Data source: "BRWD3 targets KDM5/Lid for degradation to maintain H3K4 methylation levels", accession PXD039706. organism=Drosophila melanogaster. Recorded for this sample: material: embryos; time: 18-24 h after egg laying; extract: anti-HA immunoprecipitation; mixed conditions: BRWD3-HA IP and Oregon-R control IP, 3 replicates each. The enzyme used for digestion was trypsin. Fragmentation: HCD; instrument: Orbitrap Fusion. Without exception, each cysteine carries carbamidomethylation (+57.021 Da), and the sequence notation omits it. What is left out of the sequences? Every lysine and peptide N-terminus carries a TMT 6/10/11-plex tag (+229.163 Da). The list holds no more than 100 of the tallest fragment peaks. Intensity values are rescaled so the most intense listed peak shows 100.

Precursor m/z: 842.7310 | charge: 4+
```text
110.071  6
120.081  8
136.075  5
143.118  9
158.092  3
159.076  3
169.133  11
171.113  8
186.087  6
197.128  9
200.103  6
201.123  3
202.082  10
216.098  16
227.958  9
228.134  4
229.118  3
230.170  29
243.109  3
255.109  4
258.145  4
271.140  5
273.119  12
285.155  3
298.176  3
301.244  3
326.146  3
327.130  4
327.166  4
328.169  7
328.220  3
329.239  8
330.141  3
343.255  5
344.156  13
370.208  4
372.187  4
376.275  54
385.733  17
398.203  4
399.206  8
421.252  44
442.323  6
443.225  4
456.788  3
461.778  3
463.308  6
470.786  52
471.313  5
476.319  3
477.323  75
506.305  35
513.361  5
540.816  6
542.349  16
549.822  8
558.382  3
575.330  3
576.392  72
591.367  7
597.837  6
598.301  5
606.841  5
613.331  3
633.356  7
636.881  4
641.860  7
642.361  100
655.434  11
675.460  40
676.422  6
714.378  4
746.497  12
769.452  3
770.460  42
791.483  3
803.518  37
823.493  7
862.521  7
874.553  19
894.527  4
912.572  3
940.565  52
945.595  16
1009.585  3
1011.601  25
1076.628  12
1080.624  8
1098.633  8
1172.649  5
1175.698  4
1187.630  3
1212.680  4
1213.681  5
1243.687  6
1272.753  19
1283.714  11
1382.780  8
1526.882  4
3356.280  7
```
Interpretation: IQALDAVASNAVLGLSQNTPVMAAGAVVTK
Probability: 99%
Mods: only the fixed ones | Elemental formula: C142[13C]8H257N37[15N]2O45S | Cleavages seen: 22 of 29 | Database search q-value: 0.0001 | Protein: Poly(U)-binding-splicing factor hfp (hfp, Q8T6B9) | Residues: 334-363 | Species: Drosophila melanogaster | Precursor neutral mass: 3366.895 Da
Explained peaks: 143.118 [int AV-CO] | 158.092 [int NA-CO] | 159.076 [int AS] | 169.133 [int PV-CO] | 171.113 [int AV] | 186.087 [int NA] | 197.128 [int PV] | 200.103 [int QA] | 201.123 [int LS] | 202.082 [int SN] | 216.098 [int SQ] | 228.134 [int GAV] | 229.118 [int LD] | 230.170 [whole tag] | 243.109 [int QN] | 255.109 [int ASN-H2O] | 258.145 [int VAS] | 271.140 [int AAGA] | 273.119 [int ASN] | 285.155 [int NAV] | 298.176 [int TPV] | 326.146 [int QNT-H2O] | 328.169 [int PVM] | 330.141 [int SQN] | 343.255 [b1] | 344.156 [int QNT] | 372.187 [int VASN] | 376.275 [y1] | 399.206 [int PVMA] | 443.225 [int LSQN] | 471.313 [b2] | 477.323 [y2] | 542.349 [b3] | 558.382 [y3-H2O] | 576.392 [y3] | 636.881 [y11++] | 655.434 [b4] | 675.460 [y4] | 746.497 [y5] | 770.460 [b5] | 803.518 [y6] | 823.493 [b6-H2O] | 874.553 [y7] | 912.572 [a7] | 940.565 [b7] | 945.595 [y8] | 1011.601 [b8] | 1076.628 [y9] | 1080.624 [b9-H2O] | 1098.633 [b9] | 1175.698 [y10] | 1212.680 [b10] | 1213.681 [b10 isotope] | 1272.753 [y11] | 1283.714 [b11] | 1382.780 [b12]